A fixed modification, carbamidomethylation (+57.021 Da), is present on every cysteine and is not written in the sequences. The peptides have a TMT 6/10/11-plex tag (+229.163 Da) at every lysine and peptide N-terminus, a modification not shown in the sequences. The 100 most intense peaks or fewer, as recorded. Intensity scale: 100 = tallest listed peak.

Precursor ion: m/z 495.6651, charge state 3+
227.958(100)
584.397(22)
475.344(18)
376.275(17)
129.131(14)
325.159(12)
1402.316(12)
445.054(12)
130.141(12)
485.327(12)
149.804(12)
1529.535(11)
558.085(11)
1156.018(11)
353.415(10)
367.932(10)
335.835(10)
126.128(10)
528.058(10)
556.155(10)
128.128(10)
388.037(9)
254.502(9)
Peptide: VGVVLAEIVK 0.90
Modifications: only the fixed ones | Molecular formula: C64[13C]8H127N13[15N]2O17 | Calculated monoisotopic mass: 1483.9743 Da | Precursor error: -0.6 ppm | Intensity explained: 31% | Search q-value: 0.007 | Protein match: Fasciclin-1 (Fas1, P10674) | Location: 284-293 | Residues the ladder does not order: V1-V3, L5-I8
Identified fragments: 126.128: tag reporter, 128.128: tag reporter, 129.131: tag reporter, 130.141: tag reporter, 376.275: y1, 475.344: y2, 485.327: b3, 584.397: b4

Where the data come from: The specimen is from Drosophila melanogaster. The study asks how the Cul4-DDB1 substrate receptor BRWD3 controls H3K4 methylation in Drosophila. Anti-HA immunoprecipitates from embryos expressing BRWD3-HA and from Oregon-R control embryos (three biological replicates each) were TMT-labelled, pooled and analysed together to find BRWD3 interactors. 18-24 h embryos lysed in NP40 buffer; anti-HA magnetic bead IP; methanol/chloroform precipitation, trypsin digestion, TMT10plex labelling, pooled; MudPIT (C18/SCX) nanoLC-MS/MS with data-dependent HCD on Orbitrap. Sample details: material: embryos; time: 18-24 h after egg laying; extract: anti-HA immunoprecipitation; mixed conditions: BRWD3-HA IP and Oregon-R control IP, 3 replicates each. The digestion used trypsin. Peptides were fragmented with HCD and the spectra were recorded on Orbitrap Fusion.